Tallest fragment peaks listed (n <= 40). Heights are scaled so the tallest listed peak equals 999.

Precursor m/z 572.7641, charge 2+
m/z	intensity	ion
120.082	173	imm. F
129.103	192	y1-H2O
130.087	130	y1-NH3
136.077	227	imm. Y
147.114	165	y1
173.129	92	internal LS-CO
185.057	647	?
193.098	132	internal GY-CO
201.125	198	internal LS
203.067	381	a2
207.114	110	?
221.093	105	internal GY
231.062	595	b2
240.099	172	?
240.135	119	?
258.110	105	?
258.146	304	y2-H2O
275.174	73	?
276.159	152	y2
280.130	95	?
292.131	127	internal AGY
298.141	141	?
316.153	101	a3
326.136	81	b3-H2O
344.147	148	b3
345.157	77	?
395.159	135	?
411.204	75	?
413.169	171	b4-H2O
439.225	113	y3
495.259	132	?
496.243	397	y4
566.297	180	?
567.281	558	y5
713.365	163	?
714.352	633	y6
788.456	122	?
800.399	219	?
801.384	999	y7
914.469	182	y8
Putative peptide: DDLSFAGYQ(deam)K (99%)
Formula: C51H73N11O19; Mass error: +4.6 ppm; Species: Homo sapiens; Precursor neutral mass: 1143.514 Da

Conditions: Origin (species): Homo sapiens. Proteolytic enzyme: trypsin. Method used for fragmentation: HCD.